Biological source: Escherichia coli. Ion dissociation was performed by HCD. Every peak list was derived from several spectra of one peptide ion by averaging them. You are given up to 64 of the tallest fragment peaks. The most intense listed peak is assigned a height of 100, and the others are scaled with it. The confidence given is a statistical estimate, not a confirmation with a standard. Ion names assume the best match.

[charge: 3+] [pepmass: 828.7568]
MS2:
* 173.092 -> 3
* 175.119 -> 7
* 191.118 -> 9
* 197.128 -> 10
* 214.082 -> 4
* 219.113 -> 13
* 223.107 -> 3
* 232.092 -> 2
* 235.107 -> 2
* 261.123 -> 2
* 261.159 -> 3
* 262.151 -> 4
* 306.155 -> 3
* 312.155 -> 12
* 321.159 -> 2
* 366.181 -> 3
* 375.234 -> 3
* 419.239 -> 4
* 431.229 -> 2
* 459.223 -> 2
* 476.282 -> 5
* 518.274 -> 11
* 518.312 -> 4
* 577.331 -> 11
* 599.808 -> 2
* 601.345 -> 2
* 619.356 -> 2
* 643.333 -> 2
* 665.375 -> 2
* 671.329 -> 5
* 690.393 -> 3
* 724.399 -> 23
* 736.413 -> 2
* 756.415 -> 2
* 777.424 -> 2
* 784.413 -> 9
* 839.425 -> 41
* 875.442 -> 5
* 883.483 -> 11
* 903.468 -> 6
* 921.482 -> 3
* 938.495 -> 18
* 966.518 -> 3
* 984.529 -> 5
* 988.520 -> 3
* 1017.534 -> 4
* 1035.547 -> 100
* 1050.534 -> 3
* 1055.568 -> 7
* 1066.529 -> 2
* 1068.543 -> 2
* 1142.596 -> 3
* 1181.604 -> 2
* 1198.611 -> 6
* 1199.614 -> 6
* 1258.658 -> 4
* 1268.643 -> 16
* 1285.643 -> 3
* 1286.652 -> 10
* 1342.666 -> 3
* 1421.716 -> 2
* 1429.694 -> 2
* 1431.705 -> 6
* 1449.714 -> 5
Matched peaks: 175.119 (y1 +R), 262.151 (y2 +S), 375.234 (y3 +L), 476.282 (y4 +T), 577.331 (y5 +T), 724.399 (y6 +F), 839.425 (y7 +D), 938.495 (y8 +V), 1035.547 (y9 +P), 518.274 (y9++), 1198.611 (y10 +Y), 599.808 (y10++), 1285.643 (y11 +S), 1342.666 (y12 +G), 1429.694 (y13 +S), 219.113 (b2 +FA), 366.181 (b3 +F), 671.329 (b6 +PAH), 784.413 (b7 +L), 883.483 (b8 +V), 984.529 (b9 +T), 1055.568 (b10 +A), 1142.596 (b11 +S), 1199.614 (b12 +G), 1286.652 (b13 +S), 1449.714 (b14 +Y), 1017.534 (y9-H2O), 966.518 (b9-H2O), 1181.604 (b12-H2O), 1268.643 (b13-H2O), 1431.705 (b14-H2O), 191.118 (a2), 643.333 (a6), 756.415 (a7), 1258.658 (a13), 1421.716 (a14), 173.092 (int. TA), 197.128 (int. PV), 214.082 (int. SGS-H2O), 232.092 (int. SGS), 261.123 (int. YP), 306.155 (int. PAH), 312.155 (int. PVD), 419.239 (int. PAHL), 459.223 (int. PVDF), 518.312 (int. PAHLV), 619.356 (int. PAHLVT)
Candidate: FAFPAHLVTASGSYPVDFTTLSR (99%)
PTMs: none